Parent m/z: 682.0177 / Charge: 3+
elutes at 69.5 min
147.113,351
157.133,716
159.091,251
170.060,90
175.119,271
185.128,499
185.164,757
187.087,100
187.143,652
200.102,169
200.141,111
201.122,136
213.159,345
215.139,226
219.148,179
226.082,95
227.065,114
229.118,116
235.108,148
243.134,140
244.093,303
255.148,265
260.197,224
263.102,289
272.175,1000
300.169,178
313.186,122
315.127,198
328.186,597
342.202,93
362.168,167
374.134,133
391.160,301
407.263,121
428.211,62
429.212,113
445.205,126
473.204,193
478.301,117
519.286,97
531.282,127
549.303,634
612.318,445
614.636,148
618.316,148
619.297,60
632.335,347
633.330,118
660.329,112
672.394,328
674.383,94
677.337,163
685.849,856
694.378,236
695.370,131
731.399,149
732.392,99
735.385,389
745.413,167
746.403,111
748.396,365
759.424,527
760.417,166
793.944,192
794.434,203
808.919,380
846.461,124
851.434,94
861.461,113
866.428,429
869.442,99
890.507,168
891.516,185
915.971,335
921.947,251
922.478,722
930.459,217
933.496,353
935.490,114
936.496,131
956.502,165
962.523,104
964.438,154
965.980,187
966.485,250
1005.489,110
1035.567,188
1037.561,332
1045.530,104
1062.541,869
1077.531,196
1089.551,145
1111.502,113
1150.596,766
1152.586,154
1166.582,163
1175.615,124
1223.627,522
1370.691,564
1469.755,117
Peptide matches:
#1 LAQDFVFGETNKSEAFLK: 0.99
Modified residues: none | Error: -0.0 ppm | Bond coverage: 13 of 17 | Protein match: Elongation factor 1-gamma (103316711, A0A7M7H607) | Residues: 31-48 | Organism: Nasonia vitripennis | Measured neutral mass: 2043.031 Da | Residues whose order the peaks leave open: G8-E9, T10-K12, S13-E14
Marked peaks:
- y1, 147.11
- y2, 260.20
- y3, 407.26
- y4, 478.30
- y6, 694.38
- y9, 1037.56
- y9 2+, 519.29
- y11, 1223.63
- y11 2+, 612.32
- y12, 1370.69
- y12 2+, 685.85
- y13, 1469.76
- y13 2+, 735.39
- y14 2+, 808.92
- y15 2+, 866.43
- y16 2+, 930.46
- y17 2+, 965.98
- b2, 185.13
- b3, 313.19
- b4, 428.21
- y16-NH3 2+, 921.95
- a2, 157.13
- internal-AQD, 315.13
- internal-DFV, 362.17
- internal-QDF, 391.16
- y17 2+ iso1, 966.49

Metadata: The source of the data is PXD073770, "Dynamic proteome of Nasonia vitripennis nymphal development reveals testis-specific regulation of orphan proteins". Sample from Nasonia vitripennis. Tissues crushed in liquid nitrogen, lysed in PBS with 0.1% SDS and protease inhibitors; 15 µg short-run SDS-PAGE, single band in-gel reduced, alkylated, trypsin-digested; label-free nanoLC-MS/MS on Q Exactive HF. Proteolytic enzyme: trypsin. Run on Q Exactive HF.